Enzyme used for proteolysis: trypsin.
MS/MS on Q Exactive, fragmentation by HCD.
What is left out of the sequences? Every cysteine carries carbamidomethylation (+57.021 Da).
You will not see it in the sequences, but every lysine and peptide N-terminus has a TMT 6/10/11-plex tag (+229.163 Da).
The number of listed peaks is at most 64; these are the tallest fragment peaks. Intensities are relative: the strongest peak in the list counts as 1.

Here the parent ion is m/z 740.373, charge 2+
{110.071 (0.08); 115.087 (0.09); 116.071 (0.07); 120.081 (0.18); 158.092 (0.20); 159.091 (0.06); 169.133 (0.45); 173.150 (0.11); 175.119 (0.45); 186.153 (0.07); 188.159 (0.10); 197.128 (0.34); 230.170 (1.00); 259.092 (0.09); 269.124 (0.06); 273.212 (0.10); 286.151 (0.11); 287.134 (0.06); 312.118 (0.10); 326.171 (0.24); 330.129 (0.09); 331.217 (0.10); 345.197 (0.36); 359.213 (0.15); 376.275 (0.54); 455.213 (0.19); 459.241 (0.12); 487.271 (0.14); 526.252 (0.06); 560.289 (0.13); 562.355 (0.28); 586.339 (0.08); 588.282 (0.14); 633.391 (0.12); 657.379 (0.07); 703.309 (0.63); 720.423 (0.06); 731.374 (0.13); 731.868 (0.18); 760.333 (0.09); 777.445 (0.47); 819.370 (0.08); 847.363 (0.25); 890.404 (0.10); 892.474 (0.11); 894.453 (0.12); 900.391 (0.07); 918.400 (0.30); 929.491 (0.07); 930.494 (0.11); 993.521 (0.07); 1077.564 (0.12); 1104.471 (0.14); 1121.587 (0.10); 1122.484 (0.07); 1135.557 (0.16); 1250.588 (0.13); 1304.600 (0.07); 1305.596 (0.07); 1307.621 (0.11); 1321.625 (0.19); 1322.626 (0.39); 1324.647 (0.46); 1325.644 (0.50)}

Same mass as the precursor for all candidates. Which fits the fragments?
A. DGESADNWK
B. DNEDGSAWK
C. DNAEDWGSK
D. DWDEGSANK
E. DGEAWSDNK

B
Ion matches (b and y): 6 for A, 15 for B, 5 for C, 4 for D and 4 for E.

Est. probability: 90%
Marked peaks: 230.170 = tag ion; 703.309 = b4; 376.275 = y1; 777.445 = y5; 345.197 = b1; 918.400 = b7; 562.355 = y2; 847.363 = b6; 731.868 = parent-NH3++; 1135.557 = y8; 588.282 = b3; 1104.471 = b8; 731.374 = parent-H2O++; 560.289 = a3; 633.391 = y3; 459.241 = b2; 892.474 = y6; 890.404 = a7; 760.333 = b5; 819.370 = a6; 900.391 = b7-H2O; 159.091 = immonium W; 720.423 = y4